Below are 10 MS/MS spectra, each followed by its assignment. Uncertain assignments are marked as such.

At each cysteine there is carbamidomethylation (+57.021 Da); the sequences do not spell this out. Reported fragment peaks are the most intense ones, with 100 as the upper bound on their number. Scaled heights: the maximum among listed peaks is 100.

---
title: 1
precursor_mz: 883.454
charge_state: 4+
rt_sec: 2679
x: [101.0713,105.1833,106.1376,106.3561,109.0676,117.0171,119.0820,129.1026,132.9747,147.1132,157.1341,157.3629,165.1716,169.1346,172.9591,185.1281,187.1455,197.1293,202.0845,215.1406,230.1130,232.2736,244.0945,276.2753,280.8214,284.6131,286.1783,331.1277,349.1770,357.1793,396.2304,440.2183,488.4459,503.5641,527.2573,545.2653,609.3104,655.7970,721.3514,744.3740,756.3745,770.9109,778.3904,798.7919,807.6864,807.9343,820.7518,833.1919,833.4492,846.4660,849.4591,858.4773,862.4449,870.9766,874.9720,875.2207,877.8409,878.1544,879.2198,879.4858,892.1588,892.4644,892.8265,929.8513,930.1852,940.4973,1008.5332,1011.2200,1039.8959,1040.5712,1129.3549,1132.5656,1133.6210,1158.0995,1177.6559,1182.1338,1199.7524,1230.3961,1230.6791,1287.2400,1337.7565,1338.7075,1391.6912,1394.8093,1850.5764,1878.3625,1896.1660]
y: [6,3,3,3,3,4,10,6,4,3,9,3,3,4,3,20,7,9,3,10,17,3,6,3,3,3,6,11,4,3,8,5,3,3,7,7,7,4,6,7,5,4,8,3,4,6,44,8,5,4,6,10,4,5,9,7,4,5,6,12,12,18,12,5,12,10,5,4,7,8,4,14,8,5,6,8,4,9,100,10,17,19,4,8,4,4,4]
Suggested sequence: LATQSNEITIPVTFESRAQLGGPEAAKSDETAAK
ID confidence: 0.60
Neutral mass: 3529.787 Da
Peak identities: 101.0713: imm. Q | 129.1026: y1-H2O | 147.1132: y1 | 157.1341: a2 | 185.1281: b2 | 286.1783: b3 | 396.2304: b4-H2O | 609.3104: y12^2 | 778.3904: y16-NH3^2 | 820.7518: y24^3 | 1132.5656: y22^2

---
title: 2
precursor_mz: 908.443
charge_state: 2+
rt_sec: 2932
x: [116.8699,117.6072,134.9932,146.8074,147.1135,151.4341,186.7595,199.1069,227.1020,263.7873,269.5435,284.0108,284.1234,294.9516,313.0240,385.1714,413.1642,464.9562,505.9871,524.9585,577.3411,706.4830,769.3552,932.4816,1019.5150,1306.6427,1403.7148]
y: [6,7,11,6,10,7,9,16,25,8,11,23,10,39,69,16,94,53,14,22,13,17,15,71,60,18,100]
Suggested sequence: PEGEPSSLSPEELAFAR
ID confidence: 0.90
Modifications: none
Neutral mass: 1814.871 Da
Peak identities: 199.1069: a2 | 227.1020: b2 | 284.1234: b3 | 385.1714: a4 | 413.1642: b4 | 577.3411: y5 | 932.4816: y8 | 1019.5150: y9 | 1403.7148: y13

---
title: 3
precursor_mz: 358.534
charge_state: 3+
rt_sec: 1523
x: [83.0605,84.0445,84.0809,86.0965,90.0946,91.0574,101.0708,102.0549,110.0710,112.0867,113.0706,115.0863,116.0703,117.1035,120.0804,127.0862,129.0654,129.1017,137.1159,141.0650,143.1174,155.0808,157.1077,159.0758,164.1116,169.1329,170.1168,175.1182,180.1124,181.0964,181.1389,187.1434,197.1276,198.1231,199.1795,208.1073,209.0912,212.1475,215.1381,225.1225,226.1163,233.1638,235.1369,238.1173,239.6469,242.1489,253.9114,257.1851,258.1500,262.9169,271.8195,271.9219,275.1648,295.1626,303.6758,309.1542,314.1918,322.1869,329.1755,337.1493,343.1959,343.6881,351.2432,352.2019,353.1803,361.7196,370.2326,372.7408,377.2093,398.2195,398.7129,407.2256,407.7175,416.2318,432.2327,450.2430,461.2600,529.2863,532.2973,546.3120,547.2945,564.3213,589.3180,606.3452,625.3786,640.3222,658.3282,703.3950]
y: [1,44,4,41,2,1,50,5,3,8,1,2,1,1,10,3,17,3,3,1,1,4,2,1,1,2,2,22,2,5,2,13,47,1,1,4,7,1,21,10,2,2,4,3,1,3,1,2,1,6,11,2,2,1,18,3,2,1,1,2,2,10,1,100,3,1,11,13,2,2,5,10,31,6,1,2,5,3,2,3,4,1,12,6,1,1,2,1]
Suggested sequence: EIQPGAFRR
ID confidence: 0.99
Modifications: none
Neutral mass: 1072.580 Da
Peak identities: 84.0445: imm. E-H2O | 86.0965: imm. L/I | 101.0708: imm. Q | 102.0549: a1 | 112.0867: imm. R-NH3 | 120.0804: imm. F | 127.0862: internal-PG-CO | 129.0654: internal-GA | 155.0808: internal-PG | 157.1077: y1-H2O | 175.1182: y1 | 198.1231: internal-QP-CO | 215.1381: a2 | 225.1225: b2-H2O | 226.1163: internal-QP | 235.1369: y6^3 | 239.6469: y3^2 | 242.1489: internal-IQ | 275.1648: y4^2 | 295.1626: y5-NH3^2 | 303.6758: y5^2 | 314.1918: y2-NH3 | 343.1959: a3 | 343.6881: y6-NH3^2 | 352.2019: y6^2 | 353.1803: b3-H2O | 407.7175: y7-NH3^2 | 416.2318: y7^2 | 432.2327: internal-GAFR | 450.2430: b8^2 | 461.2600: y3-NH3 | 529.2863: internal-PGAFR | 532.2973: y4-NH3 | 589.3180: y5-NH3 | 606.3452: y5 | 703.3950: y6

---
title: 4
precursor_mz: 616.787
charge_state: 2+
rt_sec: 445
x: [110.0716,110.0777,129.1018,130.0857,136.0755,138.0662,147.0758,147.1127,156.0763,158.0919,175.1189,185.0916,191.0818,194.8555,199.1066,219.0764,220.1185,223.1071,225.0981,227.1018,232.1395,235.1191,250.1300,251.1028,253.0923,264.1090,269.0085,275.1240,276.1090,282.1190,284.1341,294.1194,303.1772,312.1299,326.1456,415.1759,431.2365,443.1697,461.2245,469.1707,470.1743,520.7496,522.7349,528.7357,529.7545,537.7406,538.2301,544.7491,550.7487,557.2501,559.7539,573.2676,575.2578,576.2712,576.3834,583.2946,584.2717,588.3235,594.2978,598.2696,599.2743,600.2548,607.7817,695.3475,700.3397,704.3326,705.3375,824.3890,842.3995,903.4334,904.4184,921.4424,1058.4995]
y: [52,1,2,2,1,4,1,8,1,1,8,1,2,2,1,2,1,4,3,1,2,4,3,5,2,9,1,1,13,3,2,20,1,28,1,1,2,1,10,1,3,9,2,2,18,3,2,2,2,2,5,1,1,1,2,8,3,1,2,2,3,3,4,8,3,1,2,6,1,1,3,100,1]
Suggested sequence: SSHPETYQQR
ID confidence: 0.99
Modifications: none
Neutral mass: 1231.559 Da
Peak identities: 110.0716: imm. H | 136.0755: imm. Y | 147.0758: a2 | 158.0919: y1-NH3 | 175.1189: y1 | 199.1066: internal-PE-CO | 225.0981: internal-SH | 227.1018: internal-PE | 235.1191: internal-HP | 284.1341: a3 | 294.1194: b3-H2O | 303.1772: y2 | 312.1299: b3 | 431.2365: y3 | 461.2245: y7^2 | 520.7496: y8-H2O^2 | 529.7545: y8^2 | 538.2301: b5 | 573.2676: y9^2 | 594.2978: y4 | 607.7817: prec-H2O^2 | 695.3475: y5 | 824.3890: y6 | 903.4334: y7-H2O | 904.4184: y7-NH3 | 921.4424: y7 | 1058.4995: y8

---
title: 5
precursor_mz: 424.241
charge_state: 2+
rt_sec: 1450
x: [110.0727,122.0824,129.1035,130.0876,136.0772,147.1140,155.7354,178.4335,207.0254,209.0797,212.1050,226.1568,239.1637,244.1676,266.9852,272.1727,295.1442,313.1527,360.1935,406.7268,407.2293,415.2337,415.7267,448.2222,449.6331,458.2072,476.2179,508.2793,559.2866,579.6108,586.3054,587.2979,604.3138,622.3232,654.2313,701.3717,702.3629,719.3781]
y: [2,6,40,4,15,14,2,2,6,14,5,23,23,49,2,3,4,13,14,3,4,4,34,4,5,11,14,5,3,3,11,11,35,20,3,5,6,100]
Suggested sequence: KPNTYPK
ID confidence: 0.99
Modifications: none
Neutral mass: 846.467 Da
Peak identities: 129.1035: y1-H2O | 130.0876: y1-NH3 | 136.0772: imm. Y | 147.1140: y1 | 212.1050: internal-PN | 226.1568: b2 | 244.1676: y2 | 295.1442: internal-PNT-H2O | 313.1527: internal-PNT | 360.1935: y6^2 | 407.2293: y3 | 415.2337: prec-H2O^2 | 415.7267: prec-NH3^2 | 476.2179: internal-PNTY | 508.2793: y4 | 586.3054: b5-H2O | 604.3138: b5 | 622.3232: y5 | 701.3717: b6 | 719.3781: y6

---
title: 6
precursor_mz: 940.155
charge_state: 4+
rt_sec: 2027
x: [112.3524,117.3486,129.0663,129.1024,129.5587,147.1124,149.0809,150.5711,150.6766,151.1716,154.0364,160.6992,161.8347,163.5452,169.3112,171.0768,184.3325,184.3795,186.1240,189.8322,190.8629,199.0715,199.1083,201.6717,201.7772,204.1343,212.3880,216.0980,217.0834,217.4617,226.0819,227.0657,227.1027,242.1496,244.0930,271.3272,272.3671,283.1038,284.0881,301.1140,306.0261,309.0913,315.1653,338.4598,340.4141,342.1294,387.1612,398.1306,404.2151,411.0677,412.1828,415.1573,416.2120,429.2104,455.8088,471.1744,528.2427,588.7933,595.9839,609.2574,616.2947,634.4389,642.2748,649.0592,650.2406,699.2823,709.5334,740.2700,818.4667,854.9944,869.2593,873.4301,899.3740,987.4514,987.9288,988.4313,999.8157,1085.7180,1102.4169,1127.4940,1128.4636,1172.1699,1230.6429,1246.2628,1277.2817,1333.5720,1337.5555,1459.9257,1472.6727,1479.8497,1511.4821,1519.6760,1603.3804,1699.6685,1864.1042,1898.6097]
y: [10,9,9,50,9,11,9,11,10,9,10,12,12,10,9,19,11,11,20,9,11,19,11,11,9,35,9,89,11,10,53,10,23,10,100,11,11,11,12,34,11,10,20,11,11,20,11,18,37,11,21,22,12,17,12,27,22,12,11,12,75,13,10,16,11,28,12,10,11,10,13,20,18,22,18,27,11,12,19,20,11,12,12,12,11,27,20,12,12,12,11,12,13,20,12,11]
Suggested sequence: NEGNLENEGKPEDEVEPDDEGKSDEEEKPDAEGK
ID confidence: 0.90
Modifications: none
Neutral mass: 3756.591 Da
Peak identities: 129.1024: y1-H2O | 147.1124: y1 | 186.1240: y2-H2O | 204.1343: y2 | 216.0980: a2 | 226.0819: b2-H2O | 227.0657: b2-NH3 | 244.0930: b2 | 283.1038: b3-H2O | 284.0881: b3-NH3 | 301.1140: b3 | 315.1653: y3-H2O | 342.1294: internal-PED | 387.1612: a4 | 398.1306: b4-NH3 | 404.2151: y4 | 415.1573: b4 | 429.2104: internal-NEGK | 471.1744: internal-PEDE | 528.2427: b5 | 616.2947: y6 | 642.2748: internal-PDDEGK | 699.2823: internal-PEDEVE | 873.4301: y8 | 987.9288: y18^2 | 988.4313: y18^2 isotope | 1172.1699: y32^3 | 1333.5720: y12

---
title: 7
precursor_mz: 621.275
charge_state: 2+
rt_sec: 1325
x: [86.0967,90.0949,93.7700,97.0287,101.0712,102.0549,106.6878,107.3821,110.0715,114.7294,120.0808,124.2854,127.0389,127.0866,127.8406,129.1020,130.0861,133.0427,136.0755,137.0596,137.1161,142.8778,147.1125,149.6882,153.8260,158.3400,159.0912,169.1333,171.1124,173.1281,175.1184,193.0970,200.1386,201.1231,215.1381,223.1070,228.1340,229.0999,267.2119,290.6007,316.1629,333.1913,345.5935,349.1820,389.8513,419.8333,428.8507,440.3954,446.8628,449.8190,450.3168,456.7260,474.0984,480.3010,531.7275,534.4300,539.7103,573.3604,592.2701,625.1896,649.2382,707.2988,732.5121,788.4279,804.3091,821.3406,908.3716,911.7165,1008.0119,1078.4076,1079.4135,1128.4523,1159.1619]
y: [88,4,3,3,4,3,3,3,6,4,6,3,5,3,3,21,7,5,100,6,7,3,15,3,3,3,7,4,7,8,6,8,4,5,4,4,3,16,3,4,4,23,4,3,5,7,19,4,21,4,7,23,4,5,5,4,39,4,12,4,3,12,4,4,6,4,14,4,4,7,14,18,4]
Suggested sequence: IGYSNN(+0.98)GSDWK
ID confidence: 0.99
Modifications: deamidation on N6
Neutral mass: 1240.535 Da
Peak identities: 86.0967: imm. L/I | 129.1020: y1-H2O | 130.0861: y1-NH3 | 136.0755: imm. Y | 147.1125: y1 | 159.0912: imm. W | 171.1124: b2 | 316.1629: b3-H2O | 333.1913: y2 | 592.2701: y5 | 707.2988: b7 | 804.3091: y7-NH3 | 821.3406: y7 | 908.3716: y8 | 1078.4076: b10-NH3 | 1128.4523: y10

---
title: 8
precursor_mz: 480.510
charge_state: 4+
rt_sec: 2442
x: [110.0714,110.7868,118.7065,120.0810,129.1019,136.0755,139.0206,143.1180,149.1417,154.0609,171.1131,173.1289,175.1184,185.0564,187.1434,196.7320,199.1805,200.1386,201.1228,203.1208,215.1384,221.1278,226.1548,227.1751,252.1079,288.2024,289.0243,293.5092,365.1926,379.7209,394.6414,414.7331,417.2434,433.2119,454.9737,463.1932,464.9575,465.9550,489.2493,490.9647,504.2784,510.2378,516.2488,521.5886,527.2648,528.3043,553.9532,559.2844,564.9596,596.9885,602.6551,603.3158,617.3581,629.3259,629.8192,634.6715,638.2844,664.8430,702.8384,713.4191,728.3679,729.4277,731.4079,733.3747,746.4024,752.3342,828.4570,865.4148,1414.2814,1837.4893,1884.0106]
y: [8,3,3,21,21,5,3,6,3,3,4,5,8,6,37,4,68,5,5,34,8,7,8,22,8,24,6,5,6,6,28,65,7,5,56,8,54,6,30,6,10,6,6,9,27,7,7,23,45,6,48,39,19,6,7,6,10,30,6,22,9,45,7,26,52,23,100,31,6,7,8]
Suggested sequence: LLLNHASDNIPKADEIR
ID confidence: 0.90
Modifications: none
Neutral mass: 1918.011 Da
Peak identities: 110.0714: imm. H | 175.1184: y1 | 199.1805: a2 | 200.1386: internal-KA | 226.1548: internal-PK | 227.1751: b2 | 252.1079: internal-NH | 288.2024: y2 | 365.1926: internal-LNH | 414.7331: y7^2 | 417.2434: y3 | 489.2493: y13^3 | 527.2648: y14^3 | 564.9596: y15^3 | 602.6551: y16^3 | 603.3158: y5 | 629.3259: y11^2 | 664.8430: y12^2 | 731.4079: y6 | 733.3747: y13^2 | 828.4570: y7

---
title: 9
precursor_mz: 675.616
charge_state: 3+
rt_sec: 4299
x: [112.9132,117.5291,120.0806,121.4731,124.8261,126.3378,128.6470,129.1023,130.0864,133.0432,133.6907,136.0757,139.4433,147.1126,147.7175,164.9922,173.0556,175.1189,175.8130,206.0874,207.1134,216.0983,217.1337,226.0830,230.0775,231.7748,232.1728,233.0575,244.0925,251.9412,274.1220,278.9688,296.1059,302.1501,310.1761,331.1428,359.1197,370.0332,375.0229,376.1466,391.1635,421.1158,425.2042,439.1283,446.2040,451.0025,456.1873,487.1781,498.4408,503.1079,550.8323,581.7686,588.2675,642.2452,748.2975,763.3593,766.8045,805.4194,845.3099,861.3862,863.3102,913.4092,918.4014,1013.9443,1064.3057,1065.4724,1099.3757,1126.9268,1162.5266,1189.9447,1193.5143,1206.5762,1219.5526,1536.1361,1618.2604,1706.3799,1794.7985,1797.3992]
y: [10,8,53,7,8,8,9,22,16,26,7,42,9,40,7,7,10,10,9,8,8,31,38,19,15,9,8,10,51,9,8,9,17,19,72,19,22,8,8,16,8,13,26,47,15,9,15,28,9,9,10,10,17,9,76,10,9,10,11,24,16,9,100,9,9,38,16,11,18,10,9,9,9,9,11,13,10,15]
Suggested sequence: NEDQFGN(+0.98)GPFGLCYDYK
ID confidence: 0.98
Modifications: deamidation on N7
Neutral mass: 2023.826 Da
Peak identities: 120.0806: imm. F | 129.1023: y1-H2O | 130.0864: y1-NH3 | 133.0432: imm. C(cam) | 136.0757: imm. Y | 147.1126: y1 | 173.0556: internal-GN(+0.98) | 216.0983: a2 | 226.0830: b2-H2O | 230.0775: internal-GN(+0.98)G | 244.0925: b2 | 274.1220: internal-LC | 302.1501: internal-GPF | 310.1761: y2 | 331.1428: internal-GLC | 359.1197: b3 | 391.1635: internal-DQF | 425.2042: y3 | 439.1283: internal-CYD | 487.1781: b4 | 581.7686: y9^2 | 588.2675: y4 | 748.2975: y5 | 845.3099: b8-H2O | 861.3862: y6 | 863.3102: b8 | 918.4014: y7 | 1065.4724: y8 | 1162.5266: y9 | 1219.5526: y10

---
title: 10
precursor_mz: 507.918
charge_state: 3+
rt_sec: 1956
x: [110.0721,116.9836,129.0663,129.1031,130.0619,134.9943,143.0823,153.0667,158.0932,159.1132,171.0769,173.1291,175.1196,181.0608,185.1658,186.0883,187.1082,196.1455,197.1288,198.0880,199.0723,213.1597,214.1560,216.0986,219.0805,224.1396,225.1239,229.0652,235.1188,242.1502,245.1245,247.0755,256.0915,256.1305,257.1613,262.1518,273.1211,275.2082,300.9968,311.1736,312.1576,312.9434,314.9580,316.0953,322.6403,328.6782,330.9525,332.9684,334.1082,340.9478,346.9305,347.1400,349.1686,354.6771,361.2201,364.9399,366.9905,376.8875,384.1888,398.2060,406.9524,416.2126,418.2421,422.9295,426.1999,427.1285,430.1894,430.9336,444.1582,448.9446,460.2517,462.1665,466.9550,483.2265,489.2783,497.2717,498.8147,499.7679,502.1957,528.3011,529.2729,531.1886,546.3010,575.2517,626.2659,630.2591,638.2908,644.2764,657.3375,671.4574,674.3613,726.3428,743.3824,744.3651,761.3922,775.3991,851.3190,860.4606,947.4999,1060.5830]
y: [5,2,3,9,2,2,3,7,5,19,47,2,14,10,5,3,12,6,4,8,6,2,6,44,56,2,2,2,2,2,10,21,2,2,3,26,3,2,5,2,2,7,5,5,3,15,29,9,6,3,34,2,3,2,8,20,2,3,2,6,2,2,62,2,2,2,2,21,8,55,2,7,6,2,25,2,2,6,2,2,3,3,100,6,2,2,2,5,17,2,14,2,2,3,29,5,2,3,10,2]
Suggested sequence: DMSQISVSQGAGVSR
ID confidence: 0.99
Modifications: none
Neutral mass: 1520.732 Da
Peak identities: 129.0663: internal-GA | 158.0932: y1-NH3 | 159.1132: internal-SV-CO | 175.1196: y1 | 186.0883: internal-QG | 187.1082: internal-SV | 198.0880: internal-SQ-H2O | 214.1560: internal-QI-CO | 216.0986: internal-SQ | 219.0805: a2 | 229.0652: b2-H2O | 242.1502: internal-QI | 245.1245: y2-NH3 | 247.0755: b2 | 262.1518: y2 | 273.1211: internal-SQG | 316.0953: b3-H2O | 328.6782: y7-H2O^2 | 334.1082: b3 | 347.1400: internal-MSQ | 361.2201: y3 | 416.2126: internal-SQIS | 418.2421: y4 | 444.1582: b4-H2O | 462.1665: b4 | 489.2783: y5 | 529.2729: y6-NH3 | 546.3010: y6 | 575.2517: b5 | 644.2764: b6-H2O | 657.3375: y7-NH3 | 674.3613: y7 | 743.3824: y8-H2O | 744.3651: y8-NH3 | 761.3922: y8 | 860.4606: y9 | 947.4999: y10 | 1060.5830: y11

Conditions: Origin (species): Homo sapiens. The digestion used trypsin. The fragmentation method was HCD.